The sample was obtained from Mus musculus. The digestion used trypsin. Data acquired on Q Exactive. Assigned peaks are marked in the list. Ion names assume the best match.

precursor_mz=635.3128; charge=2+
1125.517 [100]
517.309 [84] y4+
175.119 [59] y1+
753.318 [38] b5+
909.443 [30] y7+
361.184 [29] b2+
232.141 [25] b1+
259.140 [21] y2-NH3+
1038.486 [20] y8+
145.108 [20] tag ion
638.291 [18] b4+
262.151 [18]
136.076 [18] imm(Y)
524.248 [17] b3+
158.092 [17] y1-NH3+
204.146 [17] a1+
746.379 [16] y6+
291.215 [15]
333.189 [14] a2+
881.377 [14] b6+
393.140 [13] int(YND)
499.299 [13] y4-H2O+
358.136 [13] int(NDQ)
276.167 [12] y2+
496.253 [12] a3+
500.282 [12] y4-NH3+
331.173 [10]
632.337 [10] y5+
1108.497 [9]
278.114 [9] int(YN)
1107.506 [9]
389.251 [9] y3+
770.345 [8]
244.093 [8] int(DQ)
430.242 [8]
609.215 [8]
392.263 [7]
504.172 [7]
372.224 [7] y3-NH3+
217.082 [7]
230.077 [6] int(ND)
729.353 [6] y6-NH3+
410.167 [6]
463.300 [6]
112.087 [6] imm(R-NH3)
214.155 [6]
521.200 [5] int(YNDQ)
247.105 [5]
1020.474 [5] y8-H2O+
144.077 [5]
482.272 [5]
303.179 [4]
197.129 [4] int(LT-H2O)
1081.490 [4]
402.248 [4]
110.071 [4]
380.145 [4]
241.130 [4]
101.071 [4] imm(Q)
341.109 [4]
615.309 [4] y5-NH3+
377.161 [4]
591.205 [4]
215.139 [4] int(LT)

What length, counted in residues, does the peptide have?
Length: 9 residues.

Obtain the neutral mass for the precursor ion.
1268.611 Da, from (m/z − 1.00728) × 2.

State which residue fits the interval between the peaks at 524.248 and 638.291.
The spacing of 114.043 matches asparagine (N), whose residue mass is 114.043.

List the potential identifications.
  (itraq4)-SEYNDQLTR, probability 99%

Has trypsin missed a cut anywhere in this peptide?
None present.

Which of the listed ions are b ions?
b1, b2, b3, b4, b5 and b6.